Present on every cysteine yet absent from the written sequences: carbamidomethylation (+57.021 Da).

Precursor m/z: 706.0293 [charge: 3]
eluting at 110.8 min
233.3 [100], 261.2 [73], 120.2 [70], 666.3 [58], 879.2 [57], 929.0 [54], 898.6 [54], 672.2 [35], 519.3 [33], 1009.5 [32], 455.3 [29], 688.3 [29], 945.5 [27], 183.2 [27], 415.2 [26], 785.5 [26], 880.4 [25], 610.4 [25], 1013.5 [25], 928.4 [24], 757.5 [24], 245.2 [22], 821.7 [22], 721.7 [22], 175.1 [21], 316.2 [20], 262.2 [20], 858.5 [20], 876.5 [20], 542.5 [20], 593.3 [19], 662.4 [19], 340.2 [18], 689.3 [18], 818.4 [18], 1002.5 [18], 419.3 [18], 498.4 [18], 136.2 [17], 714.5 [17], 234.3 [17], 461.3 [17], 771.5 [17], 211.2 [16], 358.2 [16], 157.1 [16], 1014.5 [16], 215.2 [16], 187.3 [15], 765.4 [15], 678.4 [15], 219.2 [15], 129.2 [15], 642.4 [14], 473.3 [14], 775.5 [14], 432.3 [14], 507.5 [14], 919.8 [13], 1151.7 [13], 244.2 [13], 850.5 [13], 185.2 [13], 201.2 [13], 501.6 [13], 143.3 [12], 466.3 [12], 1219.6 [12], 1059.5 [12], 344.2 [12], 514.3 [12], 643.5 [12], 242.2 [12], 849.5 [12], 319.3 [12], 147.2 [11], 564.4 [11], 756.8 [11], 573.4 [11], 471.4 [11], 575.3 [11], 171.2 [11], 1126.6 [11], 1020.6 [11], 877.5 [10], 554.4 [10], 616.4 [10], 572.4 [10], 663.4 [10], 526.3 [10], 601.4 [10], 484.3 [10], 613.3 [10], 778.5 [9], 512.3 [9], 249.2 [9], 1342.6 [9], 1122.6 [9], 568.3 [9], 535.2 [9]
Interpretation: IFVDEAVSELHTIQDMLR
Confidence: confident, 99%
Monoisotopic mass: 2115.0670 Da
Explained intensity: 29%
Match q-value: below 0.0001
Residues whose order the peaks leave open: I1-F2, E5-A6, S8-E9, Q14-D15, M16-L17
Explained peaks:
120.2  imm F
157.1  y1-H2O
175.1  y1
233.3  a2
261.2  b2
419.3  y3
662.4  y5
663.4  y5 M+1
672.2  y11 2+
721.7  y12 2+
775.5  y6
821.7  y14 2+
849.5  b15 2+
876.5  y7
877.5  y7 M+1
879.2  y15 2+
1013.5  y8
1014.5  y8 M+1
1126.6  y9
1342.6  y11

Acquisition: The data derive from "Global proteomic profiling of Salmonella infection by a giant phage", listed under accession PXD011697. The sample derives from Salmonella phage SPN3US. Conditions of this sample: material: cells; medium: M9CA medium with glucose. The proteins had been digested by trypsin. Which instrument? Orbitrap Fusion Lumos. Expect fragment mass errors of up to 0.5 m/z.